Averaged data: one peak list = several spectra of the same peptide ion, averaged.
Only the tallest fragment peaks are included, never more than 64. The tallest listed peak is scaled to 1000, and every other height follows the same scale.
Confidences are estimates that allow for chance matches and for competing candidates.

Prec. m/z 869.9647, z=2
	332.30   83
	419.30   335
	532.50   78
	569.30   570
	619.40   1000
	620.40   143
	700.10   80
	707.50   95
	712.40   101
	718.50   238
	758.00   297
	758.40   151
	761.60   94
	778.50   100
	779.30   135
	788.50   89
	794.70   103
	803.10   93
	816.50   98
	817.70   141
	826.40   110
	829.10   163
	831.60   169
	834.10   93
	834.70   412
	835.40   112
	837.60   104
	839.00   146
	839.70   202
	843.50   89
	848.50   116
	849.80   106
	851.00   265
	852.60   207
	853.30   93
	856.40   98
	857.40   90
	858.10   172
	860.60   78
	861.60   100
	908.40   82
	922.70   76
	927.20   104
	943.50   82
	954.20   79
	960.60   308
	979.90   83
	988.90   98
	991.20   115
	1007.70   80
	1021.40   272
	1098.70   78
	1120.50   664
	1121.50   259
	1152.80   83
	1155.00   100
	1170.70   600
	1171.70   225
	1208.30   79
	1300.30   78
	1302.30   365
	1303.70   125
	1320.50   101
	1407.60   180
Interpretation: Q[-17.0265]ITNEPIEIVSLSGQK 99%
Chemical formula: C76H127N19O27
Bonds covered: 10 of 15
Protein match: Endoribonuclease ysh1 (ysh1, O13794)
Protein positions: 373-388
Species: Schizosaccharomyces pombe
Order not fixed by the main ion series: Q1-I2, N4-E5, P6-I7, G14-K16
Interpreted peaks: 332.30 = y3, 419.30 = y4, 532.50 = y5, 619.40 = y6, 718.50 = y7, 831.60 = y8, 960.60 = y9, 1170.70 = y11, 707.50 = y13^2, 758.00 = y14^2, 569.30 = b5, 779.30 = b7, 908.40 = b8, 1021.40 = b9, 1120.50 = b10, 1407.60 = b13, 943.50 = y9-NH3, 1152.80 = y11-H2O, 1303.70 = b12-NH3, 620.40 = y6 isotope, 1121.50 = b10 isotope, 1171.70 = y11 isotope

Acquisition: Species sampled: Schizosaccharomyces pombe. Peptides were fragmented with CID. Fragment tolerance: 0.5 m/z.